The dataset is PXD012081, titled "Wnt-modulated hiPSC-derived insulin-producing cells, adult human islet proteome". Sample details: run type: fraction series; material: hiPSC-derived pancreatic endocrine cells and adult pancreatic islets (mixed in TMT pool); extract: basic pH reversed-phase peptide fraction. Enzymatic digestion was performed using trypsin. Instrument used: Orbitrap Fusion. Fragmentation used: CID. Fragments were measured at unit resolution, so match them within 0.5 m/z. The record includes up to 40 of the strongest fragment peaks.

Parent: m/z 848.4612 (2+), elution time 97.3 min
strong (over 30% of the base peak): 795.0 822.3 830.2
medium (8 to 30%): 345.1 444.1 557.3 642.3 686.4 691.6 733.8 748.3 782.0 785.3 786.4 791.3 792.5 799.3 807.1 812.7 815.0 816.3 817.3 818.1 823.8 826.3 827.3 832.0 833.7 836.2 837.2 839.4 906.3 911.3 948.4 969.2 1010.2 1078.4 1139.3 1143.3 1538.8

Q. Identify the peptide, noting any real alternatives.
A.
* [TMT6plex]-DVLEVYGTGVASTR: 99%

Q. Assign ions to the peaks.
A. 345.1 b1, 444.1 b2, 557.3 b3, 686.4 b4, 748.3 y8, 785.3 b5, 786.4 b5 M+1, 839.4 p-H2O++, 911.3 y9, 948.4 b6, 1010.2 y10, 1139.3 y11

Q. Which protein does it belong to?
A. Serine palmitoyltransferase 3 (SPTLC3, Q9NUV7), residues 186 to 199.

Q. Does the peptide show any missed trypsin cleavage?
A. Zero missed sites.

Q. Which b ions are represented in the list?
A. b1, b2, b3, b4, b5 and b6.